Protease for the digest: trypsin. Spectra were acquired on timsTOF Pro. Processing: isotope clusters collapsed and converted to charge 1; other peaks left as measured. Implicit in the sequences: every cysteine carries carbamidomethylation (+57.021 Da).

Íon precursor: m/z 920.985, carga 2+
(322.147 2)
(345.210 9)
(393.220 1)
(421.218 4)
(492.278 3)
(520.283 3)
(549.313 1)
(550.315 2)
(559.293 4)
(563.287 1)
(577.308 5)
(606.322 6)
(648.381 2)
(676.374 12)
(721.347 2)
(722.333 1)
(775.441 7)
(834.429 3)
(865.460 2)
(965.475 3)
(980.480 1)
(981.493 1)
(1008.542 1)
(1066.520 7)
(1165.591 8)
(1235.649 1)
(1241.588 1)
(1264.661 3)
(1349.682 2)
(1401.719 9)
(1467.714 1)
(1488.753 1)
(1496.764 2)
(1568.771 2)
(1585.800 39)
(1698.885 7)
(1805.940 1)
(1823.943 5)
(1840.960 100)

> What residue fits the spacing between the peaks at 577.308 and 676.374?
Here the gap is 99.066, a match for valine (V) with its residue mass of 99.068.

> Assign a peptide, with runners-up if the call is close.
1) AALPSHVVTMLDNFPTK | confident, 99%

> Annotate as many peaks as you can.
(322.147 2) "n/a"
(345.210 9) "y3"
(393.220 1) "n/a"
(421.218 4) "internal-PSHV"
(492.278 3) "y4"
(520.283 3) "internal-PSHVV"
(549.313 1) "a6"
(550.315 2) "n/a"
(559.293 4) "b6-H2O"
(563.287 1) "n/a"
(577.308 5) "b6"
(606.322 6) "y5"
(648.381 2) "a7"
(676.374 12) "b7"
(721.347 2) "y6"
(722.333 1) "n/a"
(775.441 7) "b8"
(834.429 3) "y7"
(865.460 2) "n/a"
(965.475 3) "y8"
(980.480 1) "n/a"
(981.493 1) "n/a"
(1008.542 1) "n/a"
(1066.520 7) "y9"
(1165.591 8) "y10"
(1235.649 1) "b12"
(1241.588 1) "n/a"
(1264.661 3) "y11"
(1349.682 2) "b13"
(1401.719 9) "y12"
(1467.714 1) "n/a"
(1488.753 1) "y13"
(1496.764 2) "b14"
(1568.771 2) "y14-NH3"
(1585.800 39) "y14"
(1698.885 7) "y15"
(1805.940 1) "n/a"
(1823.943 5) "n/a"
(1840.960 100) "precursor"

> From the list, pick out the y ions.
y3, y4, y5, y6, y7, y8, y9, y10, y11, y12, y13, y14 and y15.

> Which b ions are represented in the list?
b6, b7, b8, b12, b13 and b14.